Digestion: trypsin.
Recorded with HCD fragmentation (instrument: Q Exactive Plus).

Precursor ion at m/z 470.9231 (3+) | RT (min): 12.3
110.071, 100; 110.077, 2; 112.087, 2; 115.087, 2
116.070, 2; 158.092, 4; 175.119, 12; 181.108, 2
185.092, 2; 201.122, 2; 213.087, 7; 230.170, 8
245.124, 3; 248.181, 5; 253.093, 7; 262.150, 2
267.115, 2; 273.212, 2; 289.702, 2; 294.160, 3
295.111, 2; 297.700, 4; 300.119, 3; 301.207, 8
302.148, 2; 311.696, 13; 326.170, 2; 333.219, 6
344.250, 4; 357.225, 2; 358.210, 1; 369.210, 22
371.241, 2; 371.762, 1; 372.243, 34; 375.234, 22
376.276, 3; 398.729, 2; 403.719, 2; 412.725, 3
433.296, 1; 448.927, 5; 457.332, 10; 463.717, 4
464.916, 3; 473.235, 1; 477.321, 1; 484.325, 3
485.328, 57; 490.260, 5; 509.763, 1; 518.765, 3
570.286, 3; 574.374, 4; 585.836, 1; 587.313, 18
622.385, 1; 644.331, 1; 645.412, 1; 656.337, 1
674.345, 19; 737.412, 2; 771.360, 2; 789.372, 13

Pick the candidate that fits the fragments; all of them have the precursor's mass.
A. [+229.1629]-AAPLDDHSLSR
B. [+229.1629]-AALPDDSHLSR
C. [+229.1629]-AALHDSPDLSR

C
Matched b and y fragment ions: 6 for A, 8 for B and 18 for C.

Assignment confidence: 99%
Interpreted peaks:
175.119,y1
262.150,y2
375.234,y3
490.260,y4
587.313,y5
294.160,y5++
674.345,y6
789.372,y7
463.717,y8++
301.207,b1
372.243,b2
485.328,b3
622.385,b4
311.696,b4++
737.412,b5
369.210,b5++
412.725,b6++
518.765,b8++
158.092,y1-NH3
245.124,y2-NH3
357.225,y3-H2O
358.210,y3-NH3
473.235,y4-NH3
570.286,y5-NH3
656.337,y6-H2O
771.360,y7-H2O
403.719,b6-H2O++
509.763,b8-H2O++
273.212,a1
344.250,a2
457.332,a3
464.916,parent-H2O+++
185.092,int. SP
201.122,int. LS
213.087,int. PD
253.093,int. HD
300.119,int. DSP
326.170,int. PDL
110.071,imm H
112.087,imm R-NH3
230.170,cleaved tag